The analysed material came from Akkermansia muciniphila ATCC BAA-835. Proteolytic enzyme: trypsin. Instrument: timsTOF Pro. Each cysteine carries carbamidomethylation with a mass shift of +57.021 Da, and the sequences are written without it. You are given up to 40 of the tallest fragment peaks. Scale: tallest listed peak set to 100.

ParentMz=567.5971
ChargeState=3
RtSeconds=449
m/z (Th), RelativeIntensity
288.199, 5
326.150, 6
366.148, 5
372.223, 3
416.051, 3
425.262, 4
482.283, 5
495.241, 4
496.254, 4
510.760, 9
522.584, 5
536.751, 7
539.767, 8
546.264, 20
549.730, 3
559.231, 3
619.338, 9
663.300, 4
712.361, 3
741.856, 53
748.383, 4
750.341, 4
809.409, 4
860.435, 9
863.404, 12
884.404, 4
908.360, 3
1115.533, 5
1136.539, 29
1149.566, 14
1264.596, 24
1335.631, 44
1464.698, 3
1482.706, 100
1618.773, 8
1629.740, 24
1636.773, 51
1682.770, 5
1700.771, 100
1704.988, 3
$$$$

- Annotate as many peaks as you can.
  {"y2 +LR": 288.199, "y3 +H": 425.262, "y4 +G": 482.283, "y5 +H": 619.338, "y6 +E": 748.383, "y7 +D": 863.404, "y8²⁺ +K": 496.254, "y9²⁺ +S": 539.767, "y10 +A": 1149.566, "y11 +D": 1264.596, "y12 +A": 1335.631, "y13 +F": 1482.706, "y13²⁺": 741.856, "y14 +M(+15.99)": 1629.740, "b3 +AM(+15.99)F": 366.148, "y13-H2O": 1464.698, "precursor-CH4SO³⁺": 546.264, "precursor": 1700.771}

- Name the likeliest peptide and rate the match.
  1) AM(+15.99)FADASKDEHGHLR, 99%

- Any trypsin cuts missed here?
  1 missed, following K8.

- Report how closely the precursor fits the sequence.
  Using the theoretical m/z of 567.5985, one obtains an error of -2.5 ppm.

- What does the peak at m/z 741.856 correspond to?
  What appears at m/z 741.856 is y13²⁺, namely the last 13 residues (FADASKDEHGHLR), charge 2+.